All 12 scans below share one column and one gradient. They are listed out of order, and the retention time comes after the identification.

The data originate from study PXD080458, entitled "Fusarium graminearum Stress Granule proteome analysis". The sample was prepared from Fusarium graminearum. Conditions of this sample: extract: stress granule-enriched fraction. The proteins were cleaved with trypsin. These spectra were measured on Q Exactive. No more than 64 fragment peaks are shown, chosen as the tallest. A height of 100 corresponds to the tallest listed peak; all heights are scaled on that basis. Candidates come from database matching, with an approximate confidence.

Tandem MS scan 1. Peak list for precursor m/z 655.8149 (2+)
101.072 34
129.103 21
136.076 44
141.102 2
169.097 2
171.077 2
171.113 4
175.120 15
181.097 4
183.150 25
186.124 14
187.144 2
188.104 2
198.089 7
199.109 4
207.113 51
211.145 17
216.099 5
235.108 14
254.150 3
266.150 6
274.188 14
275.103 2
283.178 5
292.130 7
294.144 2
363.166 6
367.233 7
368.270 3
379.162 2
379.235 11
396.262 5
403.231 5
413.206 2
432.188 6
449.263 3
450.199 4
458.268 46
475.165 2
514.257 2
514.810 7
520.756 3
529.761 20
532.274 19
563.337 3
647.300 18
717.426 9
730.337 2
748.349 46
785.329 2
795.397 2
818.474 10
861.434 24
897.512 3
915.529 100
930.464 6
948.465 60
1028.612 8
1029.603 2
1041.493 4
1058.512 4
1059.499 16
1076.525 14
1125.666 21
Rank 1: AYQSLTDEEVR, very strong, 99%
Identified fragments:
101.072,immonium Q
136.076,immonium Y
175.120,y1
188.104,internal-QS-CO
198.089,internal-QS-H2O
207.113,a2
216.099,internal-QS
235.108,b2
274.188,y2
292.130,internal-YQ
363.166,b3
379.162,internal-YQS
403.231,y3
432.188,b4-H2O
450.199,b4
475.165,internal-TDEE
529.761,y9-H2O 2+
532.274,y4
647.300,y5
730.337,y6-H2O
748.349,y6
861.434,y7
930.464,y8-H2O
948.465,y8
1058.512,y9-H2O
1059.499,y9-NH3
1076.525,y9
Looks chimeric with: GKPLPTGTATVIR/2 at m/z 655.89, with b2 186.124, b3 283.178, b4 396.262, y7 717.426, y8 818.474, y9 915.529, y10 1028.612, y11 1125.666
RT (min): 27.6

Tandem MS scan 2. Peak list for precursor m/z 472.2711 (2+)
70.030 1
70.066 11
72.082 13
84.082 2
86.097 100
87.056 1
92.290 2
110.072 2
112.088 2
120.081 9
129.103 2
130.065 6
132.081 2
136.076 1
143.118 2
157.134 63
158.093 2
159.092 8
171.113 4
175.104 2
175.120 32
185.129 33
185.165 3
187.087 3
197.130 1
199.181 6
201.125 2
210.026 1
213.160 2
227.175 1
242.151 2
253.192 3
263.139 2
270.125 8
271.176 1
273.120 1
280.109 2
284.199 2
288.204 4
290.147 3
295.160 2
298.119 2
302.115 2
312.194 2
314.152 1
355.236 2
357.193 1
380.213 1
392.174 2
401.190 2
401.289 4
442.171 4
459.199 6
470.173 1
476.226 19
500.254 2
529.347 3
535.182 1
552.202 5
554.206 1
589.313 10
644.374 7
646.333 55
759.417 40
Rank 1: ALLGIWDR, very strong, 99%
Identified fragments:
86.097,immonium L/I
112.088,immonium R-NH3
143.118,internal-LG-CO
157.134,a2
158.093,y1-NH3
159.092,immonium W
171.113,internal-LG
175.120,y1
185.129,b2
199.181,internal-LL-CO
227.175,internal-LL
273.120,y2-NH3
284.199,internal-LLG
290.147,y2
295.160,y4 2+
302.115,internal-WD
355.236,b4
357.193,internal-GIW
380.213,y6 2+
459.199,y3-NH3
476.226,y3
589.313,y4
646.333,y5
759.417,y6
RT (min): 51.0

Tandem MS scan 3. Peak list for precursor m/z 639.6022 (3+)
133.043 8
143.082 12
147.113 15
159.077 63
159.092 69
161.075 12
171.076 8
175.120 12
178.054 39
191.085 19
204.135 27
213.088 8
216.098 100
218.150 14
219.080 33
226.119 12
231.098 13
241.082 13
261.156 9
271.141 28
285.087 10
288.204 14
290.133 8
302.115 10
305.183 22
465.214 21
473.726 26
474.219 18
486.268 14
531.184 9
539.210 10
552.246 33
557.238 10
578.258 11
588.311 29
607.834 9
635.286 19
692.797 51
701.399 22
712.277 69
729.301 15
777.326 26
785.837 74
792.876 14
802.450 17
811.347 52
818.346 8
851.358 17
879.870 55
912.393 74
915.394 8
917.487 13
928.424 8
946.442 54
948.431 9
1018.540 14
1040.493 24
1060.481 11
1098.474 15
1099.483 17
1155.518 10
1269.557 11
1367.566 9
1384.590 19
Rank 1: SAGMWDNDKTVC[Carbamidomethyl]SC[Carbamidomethyl]TGK, very strong, 99%
Identified fragments:
133.043,immonium C(cam)
147.113,y1
159.077,b2
159.092,immonium W
204.135,y2
216.098,b3
302.115,internal-WD
305.183,y3
465.214,y4
531.184,internal-WDND
552.246,y5
578.258,y10 2+
635.286,y11 2+
692.797,y12 2+
712.277,y6
777.326,y13-NH3 2+
785.837,y13 2+
811.347,y7
851.358,y14 2+
879.870,y15 2+
912.393,y8
915.394,y16 2+
1040.493,y9
1155.518,y10
1269.557,y11
1367.566,y12-NH3
1384.590,y12
RT (min): 26.3

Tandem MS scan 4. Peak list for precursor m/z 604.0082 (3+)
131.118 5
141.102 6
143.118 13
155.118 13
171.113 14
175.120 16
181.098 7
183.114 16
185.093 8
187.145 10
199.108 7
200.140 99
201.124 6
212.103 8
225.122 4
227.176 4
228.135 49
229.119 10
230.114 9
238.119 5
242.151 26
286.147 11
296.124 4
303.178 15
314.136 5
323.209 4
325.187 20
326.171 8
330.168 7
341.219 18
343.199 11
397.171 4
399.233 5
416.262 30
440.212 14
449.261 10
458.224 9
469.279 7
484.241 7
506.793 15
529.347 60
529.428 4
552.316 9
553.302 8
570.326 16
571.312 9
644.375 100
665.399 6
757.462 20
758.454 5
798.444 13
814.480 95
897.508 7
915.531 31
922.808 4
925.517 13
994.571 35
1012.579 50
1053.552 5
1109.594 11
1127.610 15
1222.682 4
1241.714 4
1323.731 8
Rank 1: NILQTIDPTGIDLLQR, very strong, 99%
Identified fragments:
143.118,internal-GI-CO
171.113,internal-GI
175.120,y1
181.098,internal-PT-H2O
199.108,internal-PT
200.140,a2
201.124,internal-ID-CO
212.103,internal-QT-H2O
227.176,internal-IL
228.135,b2
229.119,internal-ID
230.114,internal-QT
242.151,internal-LQ
296.124,internal-DPT-H2O
303.178,y2
314.136,internal-DPT
323.209,b3-H2O
325.187,internal-LQT-H2O
326.171,internal-IDP
330.168,internal-TID
341.219,b3
343.199,internal-LQT
399.233,y3-NH3
416.262,y3
449.261,y8-H2O 2+
458.224,internal-QTID
469.279,b4
484.241,internal-PTGID
506.793,y9 2+
529.347,y4
552.316,b5-H2O
553.302,b5-NH3
570.326,b5
644.375,y5
665.399,b6-H2O
757.462,y6
798.444,b7
814.480,y7
897.508,y8-H2O
915.531,y8
994.571,y9-H2O
1012.579,y9
1053.552,b10
1109.594,y10-H2O
1127.610,y10
1222.682,y11-H2O
1323.731,y12-H2O
RT (min): 63.1

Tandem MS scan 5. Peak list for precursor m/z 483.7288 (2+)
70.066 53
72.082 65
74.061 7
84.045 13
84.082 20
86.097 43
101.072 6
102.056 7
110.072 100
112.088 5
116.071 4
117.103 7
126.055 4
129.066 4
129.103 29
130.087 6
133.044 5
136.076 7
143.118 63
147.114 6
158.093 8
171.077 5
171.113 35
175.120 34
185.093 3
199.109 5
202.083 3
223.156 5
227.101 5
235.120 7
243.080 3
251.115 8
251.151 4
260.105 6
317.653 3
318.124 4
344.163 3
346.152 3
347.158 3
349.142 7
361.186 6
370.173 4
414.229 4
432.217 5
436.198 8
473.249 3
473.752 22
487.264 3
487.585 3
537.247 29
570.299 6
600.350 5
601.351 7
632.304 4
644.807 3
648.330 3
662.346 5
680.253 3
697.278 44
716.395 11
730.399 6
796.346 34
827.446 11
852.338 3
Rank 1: AVVC[Carbamidomethyl]TTC[Carbamidomethyl]R, very strong, 99%
Identified fragments:
72.082,immonium V
74.061,immonium T
112.088,immonium R-NH3
133.044,immonium C(cam)
143.118,a2
158.093,y1-NH3
171.113,b2
175.120,y1
260.105,internal-VC[Carbamidomethyl]
318.124,y2-NH3
349.142,y5 2+
436.198,y3
537.247,y4
632.304,b6
680.253,y5-NH3
697.278,y5
796.346,y6
RT (min): 14.6

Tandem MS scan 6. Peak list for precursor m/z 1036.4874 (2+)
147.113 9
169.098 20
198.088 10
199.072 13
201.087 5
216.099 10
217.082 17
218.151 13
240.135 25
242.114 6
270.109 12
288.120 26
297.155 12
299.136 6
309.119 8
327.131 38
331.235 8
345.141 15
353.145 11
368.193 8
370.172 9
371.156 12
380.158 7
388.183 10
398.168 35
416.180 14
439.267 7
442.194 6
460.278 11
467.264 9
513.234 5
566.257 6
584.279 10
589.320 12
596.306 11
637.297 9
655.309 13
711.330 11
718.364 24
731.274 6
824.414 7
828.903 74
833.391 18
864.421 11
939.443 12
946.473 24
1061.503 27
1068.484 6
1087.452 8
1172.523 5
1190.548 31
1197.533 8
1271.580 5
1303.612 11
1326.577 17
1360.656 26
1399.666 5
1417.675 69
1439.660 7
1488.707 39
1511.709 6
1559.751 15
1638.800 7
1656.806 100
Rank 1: GASEAPAAGGLEDLDEEEIAK, very strong, 99%
Identified fragments:
147.113,y1
169.098,internal-AP
198.088,b3-H2O
199.072,internal-SE-H2O
201.087,internal-EA
216.099,b3
217.082,internal-SE
218.151,y2
240.135,internal-APA
270.109,internal-ASE-H2O
288.120,internal-ASE
297.155,internal-PAAG
327.131,b4-H2O
331.235,y3
345.141,b4
388.183,a5
398.168,b5-H2O
416.180,b5
460.278,y4
467.264,internal-PAAGGL
513.234,b6
566.257,b7-H2O
589.320,y5
637.297,b8-H2O
655.309,b8
718.364,y6
828.903,y16 2+
833.391,y7
864.421,y17 2+
946.473,y8
1061.503,y9
1172.523,y10-H2O
1190.548,y10
1360.656,y12
1399.666,y13-H2O
1417.675,y13
1488.707,y14
1559.751,y15
1638.800,y16-H2O
1656.806,y16
RT (min): 42.3

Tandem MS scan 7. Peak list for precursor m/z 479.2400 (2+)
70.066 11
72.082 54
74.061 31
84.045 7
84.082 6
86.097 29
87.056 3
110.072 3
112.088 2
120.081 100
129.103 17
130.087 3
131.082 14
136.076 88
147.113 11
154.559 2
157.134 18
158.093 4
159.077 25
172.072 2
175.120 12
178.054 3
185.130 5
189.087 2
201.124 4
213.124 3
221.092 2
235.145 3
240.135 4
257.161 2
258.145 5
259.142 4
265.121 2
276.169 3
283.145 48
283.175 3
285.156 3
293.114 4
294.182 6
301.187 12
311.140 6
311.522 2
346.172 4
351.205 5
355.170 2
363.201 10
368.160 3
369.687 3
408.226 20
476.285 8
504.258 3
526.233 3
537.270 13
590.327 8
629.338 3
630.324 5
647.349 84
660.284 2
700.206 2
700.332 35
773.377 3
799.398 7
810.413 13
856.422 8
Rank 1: TGVYEGGFK, strong, 90%
Identified fragments:
72.082,immonium V
74.061,a1
84.045,immonium E-H2O
84.082,immonium K-NH3
120.081,immonium F
129.103,y1-H2O
130.087,y1-NH3
131.082,a2
136.076,immonium Y
147.113,y1
159.077,b2
240.135,b3-H2O
258.145,b3
265.121,internal-YE-CO
293.114,internal-YE
294.182,y2
351.205,y3
408.226,y4
537.270,y5
700.332,y6
799.398,y7
856.422,y8
RT (min): 26.9

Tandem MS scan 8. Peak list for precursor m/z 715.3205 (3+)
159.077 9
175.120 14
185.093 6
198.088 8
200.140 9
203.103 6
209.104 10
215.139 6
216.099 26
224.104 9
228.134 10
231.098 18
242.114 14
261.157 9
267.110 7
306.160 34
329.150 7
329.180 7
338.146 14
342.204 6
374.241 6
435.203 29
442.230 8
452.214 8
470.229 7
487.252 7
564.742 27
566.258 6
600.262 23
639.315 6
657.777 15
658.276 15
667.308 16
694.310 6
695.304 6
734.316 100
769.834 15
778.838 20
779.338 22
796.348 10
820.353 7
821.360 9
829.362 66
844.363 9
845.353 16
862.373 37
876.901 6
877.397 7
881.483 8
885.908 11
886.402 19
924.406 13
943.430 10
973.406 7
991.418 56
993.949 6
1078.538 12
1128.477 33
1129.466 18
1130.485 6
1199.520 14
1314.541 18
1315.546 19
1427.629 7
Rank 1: GTTNLTEIDAHEQPSDEMR, very strong, 99%
Identified fragments:
159.077,b2
175.120,y1
185.093,internal-PS
198.088,internal-TN-H2O
200.140,internal-NL-CO
203.103,internal-TT
209.104,internal-AH
215.139,internal-LT
216.099,internal-TN
228.134,internal-NL
231.098,internal-TE
242.114,b3-H2O
267.110,internal-HE
306.160,y2
329.180,internal-TNL
338.146,internal-AHE
435.203,y3
470.229,b5-NH3
487.252,b5
564.742,y9 2+
600.262,y10 2+
657.777,y11 2+
658.276,y11 2+ isotope
734.316,y6
769.834,y13-H2O 2+
778.838,y13 2+
779.338,y13 2+ isotope
820.353,y14-H2O 2+
829.362,y14 2+
844.363,y7-H2O
845.353,y7-NH3
862.373,y7
876.901,y15-H2O 2+
877.397,y15-NH3 2+
885.908,y15 2+
886.402,y15 2+ isotope
973.406,y8-H2O
991.418,y8
1128.477,y9
1199.520,y10
1314.541,y11
1315.546,y11 isotope
1427.629,y12
RT (min): 31.4

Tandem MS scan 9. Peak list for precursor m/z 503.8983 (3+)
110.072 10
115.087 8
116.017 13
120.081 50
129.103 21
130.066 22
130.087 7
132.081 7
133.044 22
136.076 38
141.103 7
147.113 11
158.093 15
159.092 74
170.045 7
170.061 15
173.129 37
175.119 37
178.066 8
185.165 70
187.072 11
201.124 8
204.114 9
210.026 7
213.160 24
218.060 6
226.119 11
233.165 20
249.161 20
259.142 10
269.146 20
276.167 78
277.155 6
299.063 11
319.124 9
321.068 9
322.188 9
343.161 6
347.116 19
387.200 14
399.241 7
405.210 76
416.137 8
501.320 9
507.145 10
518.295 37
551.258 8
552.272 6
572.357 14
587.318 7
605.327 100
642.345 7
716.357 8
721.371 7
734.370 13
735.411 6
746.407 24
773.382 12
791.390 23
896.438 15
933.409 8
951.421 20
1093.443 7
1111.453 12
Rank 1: VIWC[Carbamidomethyl]C[Carbamidomethyl]GESLETR, very strong, 99%
Identified fragments:
133.044,immonium C(cam)
158.093,y1-NH3
159.092,immonium W
173.129,internal-SL-CO
175.119,y1
185.165,a2
187.072,internal-GE
201.124,internal-SL
213.160,b2
218.060,internal-C[Carbamidomethyl]G
259.142,y2-NH3
276.167,y2
319.124,internal-WC[Carbamidomethyl]-CO
321.068,internal-C[Carbamidomethyl]C[Carbamidomethyl]
347.116,internal-WC[Carbamidomethyl]
387.200,y3-H2O
399.241,b3
405.210,y3
518.295,y4
587.318,y5-H2O
605.327,y5
716.357,y6-H2O
734.370,y6
773.382,y7-H2O
791.390,y7
933.409,y8-H2O
951.421,y8
1093.443,y9-H2O
1111.453,y9
RT (min): 38.9

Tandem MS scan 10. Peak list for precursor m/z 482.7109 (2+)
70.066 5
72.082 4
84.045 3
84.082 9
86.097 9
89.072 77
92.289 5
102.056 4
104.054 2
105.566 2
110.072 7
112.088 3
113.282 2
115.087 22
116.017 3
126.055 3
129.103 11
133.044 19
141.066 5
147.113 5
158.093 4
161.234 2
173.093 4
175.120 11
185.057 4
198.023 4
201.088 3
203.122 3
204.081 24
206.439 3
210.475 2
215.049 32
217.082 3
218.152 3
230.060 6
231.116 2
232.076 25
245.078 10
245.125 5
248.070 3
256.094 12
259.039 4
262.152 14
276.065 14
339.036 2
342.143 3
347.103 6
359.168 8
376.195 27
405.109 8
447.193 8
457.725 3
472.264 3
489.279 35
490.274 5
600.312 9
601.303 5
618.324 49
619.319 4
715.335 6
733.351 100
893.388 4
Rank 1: AC[Carbamidomethyl]DELNSR, very strong, 99%
Identified fragments:
84.045,immonium E-H2O
86.097,immonium L/I
102.056,immonium E
112.088,immonium R-NH3
133.044,immonium C(cam)
158.093,y1-NH3
175.120,y1
204.081,a2
217.082,internal-DE-CO
232.076,b2
245.078,internal-DE
245.125,y2-NH3
248.070,internal-C[Carbamidomethyl]D-CO
262.152,y2
276.065,internal-C[Carbamidomethyl]D
347.103,b3
359.168,y3-NH3
376.195,y3
405.109,internal-C[Carbamidomethyl]DE
447.193,y7 2+
489.279,y4
600.312,y5-H2O
601.303,y5-NH3
618.324,y5
715.335,y6-H2O
733.351,y6
893.388,y7
RT (min): 13.4

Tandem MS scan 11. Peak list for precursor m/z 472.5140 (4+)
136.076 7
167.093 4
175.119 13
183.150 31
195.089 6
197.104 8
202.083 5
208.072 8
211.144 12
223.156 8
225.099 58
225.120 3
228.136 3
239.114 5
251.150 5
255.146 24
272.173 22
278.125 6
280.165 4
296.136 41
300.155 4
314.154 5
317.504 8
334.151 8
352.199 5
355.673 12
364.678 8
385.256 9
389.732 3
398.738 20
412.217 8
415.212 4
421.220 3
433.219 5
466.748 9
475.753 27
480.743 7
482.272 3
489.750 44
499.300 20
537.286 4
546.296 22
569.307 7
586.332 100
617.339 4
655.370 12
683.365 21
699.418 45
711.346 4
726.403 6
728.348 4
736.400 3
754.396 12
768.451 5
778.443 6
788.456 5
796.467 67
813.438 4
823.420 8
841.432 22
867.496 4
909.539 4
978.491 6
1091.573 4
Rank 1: SHAPPHTLHIPLSNLPR, very strong, 99%
Identified fragments:
175.119,y1
183.150,internal-IP-CO
197.104,a2
202.083,internal-SN
211.144,internal-IP
223.156,internal-LH-CO
225.099,b2
228.136,internal-NL
239.114,internal-HT
251.150,internal-LH
255.146,y2-NH3
272.173,y2
278.125,b3-H2O
296.136,b3
314.154,b6 2+
352.199,internal-HTL
355.673,b7-H2O 2+
364.678,b7 2+
385.256,y3
389.732,y7-H2O 2+
398.738,y7 2+
412.217,b8-H2O 2+
421.220,b8 2+
433.219,internal-PPHT
480.743,b9-H2O 2+
482.272,y4-NH3
489.750,b9 2+
499.300,y4
537.286,b10-H2O 2+
546.296,b10 2+
569.307,y5-NH3
586.332,y5
683.365,internal-PPHTLH
699.418,y6
728.348,b7
796.467,y7
813.438,a8
823.420,b8-H2O
841.432,b8
978.491,b9
1091.573,b10
RT (min): 36.4

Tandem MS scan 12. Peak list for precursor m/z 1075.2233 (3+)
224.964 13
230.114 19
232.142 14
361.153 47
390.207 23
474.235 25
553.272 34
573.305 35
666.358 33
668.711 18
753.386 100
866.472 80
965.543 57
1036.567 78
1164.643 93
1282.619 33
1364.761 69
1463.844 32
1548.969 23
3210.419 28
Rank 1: MTQIVFETFNAPAFYVSIQAVLSLYASGR, very strong, 99%
Identified fragments:
230.114,internal-TQ
232.142,y2
361.153,b3
390.207,y4
474.235,b4
553.272,y5
573.305,b5
666.358,y6
753.386,y7
866.472,y8
965.543,y9
1036.567,y10
1164.643,y11
1282.619,b11
1364.761,y13
1463.844,y14
RT (min): 81.6